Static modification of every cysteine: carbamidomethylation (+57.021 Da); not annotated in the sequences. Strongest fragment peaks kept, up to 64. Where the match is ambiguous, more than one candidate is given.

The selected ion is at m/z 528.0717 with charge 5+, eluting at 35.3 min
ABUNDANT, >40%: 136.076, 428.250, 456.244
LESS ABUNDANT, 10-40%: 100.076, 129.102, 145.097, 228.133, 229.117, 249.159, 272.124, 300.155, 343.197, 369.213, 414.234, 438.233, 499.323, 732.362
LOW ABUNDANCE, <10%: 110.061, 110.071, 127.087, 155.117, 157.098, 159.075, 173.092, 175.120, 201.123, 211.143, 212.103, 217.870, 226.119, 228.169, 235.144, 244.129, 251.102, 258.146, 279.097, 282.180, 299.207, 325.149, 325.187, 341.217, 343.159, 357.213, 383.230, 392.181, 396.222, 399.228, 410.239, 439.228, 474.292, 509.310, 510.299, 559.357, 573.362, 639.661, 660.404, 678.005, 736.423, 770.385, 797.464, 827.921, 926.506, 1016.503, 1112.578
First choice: ATGVLYDYVNKYHWEHTGLTLR 98%
Chemical formula: C122H178N32O34 | Mass error: +1.4 ppm | Share of listed intensity explained: 21% | Bonds covered: 11 of 21 | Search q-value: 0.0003 | Protein match: Apolipoprotein B-100 (APOB, P04114) | Taxon: Homo sapiens | Neutral mass: 2635.322 Da | Stretches of unproven order: A1-T2, G3-L5, Y8-V9, N10-H13, G18-L21
What each peak is:
  175.120 y1
  559.357 y5
  660.404 y6
  797.464 y7
  926.506 y8
  1112.578 y9
  827.921 y13++
  639.661 y15+++
  1016.503 y16++
  678.005 y16+++
  732.362 y17+++
  173.092 b2
  212.103 b3-H2O
  145.097 a2
  258.146 internal TGV
  392.181 internal LYD
  110.071 imm H
  136.076 imm Y

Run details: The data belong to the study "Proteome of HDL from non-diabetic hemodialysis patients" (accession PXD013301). Source organism: Homo sapiens. Sample conditions: material: HDL from plasma; clinical group: hemodialysis, non-diabetic. Digestion protease: trypsin. Data were collected on Q Exactive.